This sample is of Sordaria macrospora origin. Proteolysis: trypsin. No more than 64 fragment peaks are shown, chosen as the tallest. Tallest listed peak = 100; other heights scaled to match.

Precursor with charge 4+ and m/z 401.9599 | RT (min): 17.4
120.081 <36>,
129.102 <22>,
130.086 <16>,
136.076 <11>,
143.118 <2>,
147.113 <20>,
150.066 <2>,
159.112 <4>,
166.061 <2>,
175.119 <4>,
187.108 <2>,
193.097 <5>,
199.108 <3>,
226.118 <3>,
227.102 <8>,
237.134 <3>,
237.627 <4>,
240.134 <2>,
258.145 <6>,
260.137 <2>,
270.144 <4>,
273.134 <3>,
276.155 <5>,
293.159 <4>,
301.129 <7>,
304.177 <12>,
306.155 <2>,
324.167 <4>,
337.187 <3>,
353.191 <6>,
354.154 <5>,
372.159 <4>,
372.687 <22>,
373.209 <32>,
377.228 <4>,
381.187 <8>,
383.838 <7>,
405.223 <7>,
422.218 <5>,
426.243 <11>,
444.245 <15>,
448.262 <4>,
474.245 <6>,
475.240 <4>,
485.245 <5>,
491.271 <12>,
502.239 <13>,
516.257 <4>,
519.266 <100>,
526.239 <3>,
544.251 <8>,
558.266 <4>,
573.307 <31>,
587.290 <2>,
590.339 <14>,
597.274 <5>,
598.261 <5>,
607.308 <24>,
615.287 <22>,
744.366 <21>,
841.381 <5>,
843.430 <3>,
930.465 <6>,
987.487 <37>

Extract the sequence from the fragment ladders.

For the precursor at m/z 401.9599 in charge state 4+, the neutral mass is 1603.810 Da.

y series read C-terminus first; origin at water plus a proton (19.018):
y1 147.113: +128.095 = K
y2 276.155: +129.042 = E
y3 373.209: +97.054 = P
y4 444.245: +71.036 = A
y5 607.308: +163.063 = Y
y6 744.366: +137.058 = H
y7 843.430: +99.064 = V
y8 930.465: +87.035 = S
y9 987.487: +57.022 = G
The last y ion falls 617.33 short of MH+, which corresponds to a gap (residues unknown)

b-ion series, N-terminus onward, starting at 1.007 (a proton):
b2 304.177: +303.170 = a gap (could be F + R, in either order)
b3 405.223: +101.046 = T
b4 519.266: +114.043 = N

The complement of y 987.487 lies 99.07 from b 519.266: V

Combined: [gap 303.170]TNVGSVHYAPEK. These steps give only the mass of each gap.

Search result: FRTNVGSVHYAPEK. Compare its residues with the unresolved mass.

FR accounts for the 303.170 gap (calc. 303.170).
The whole peptide comes to 1603.811 Da, against 1603.810 measured.

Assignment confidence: very strong
Assignments: b4 at 519.266, y9 at 987.487, F immonium at 120.081, y3 at 373.209, y5 at 607.308, y6++ at 372.687, y1-H2O at 129.102, y6 at 744.366, y1 at 147.113, y1-NH3 at 130.086, y4 at 444.245, b4-NH3 at 502.239, a4 at 491.271, b2 at 304.177, Y immonium at 136.076, PE internal at 227.102, GSVH internal at 381.187, HY internal at 301.129, b3 at 405.223, y2-H2O at 258.145, y8 at 930.465, y7++ at 422.218, y9-H2O++ at 485.245, y2 at 276.155, a3 at 377.228, SVH internal at 324.167, VH internal at 237.134, PE-CO internal at 199.108, y7 at 843.430, HY-CO internal at 273.134, y3++ at 187.108, b4++ at 260.137, SVH-H2O internal at 306.155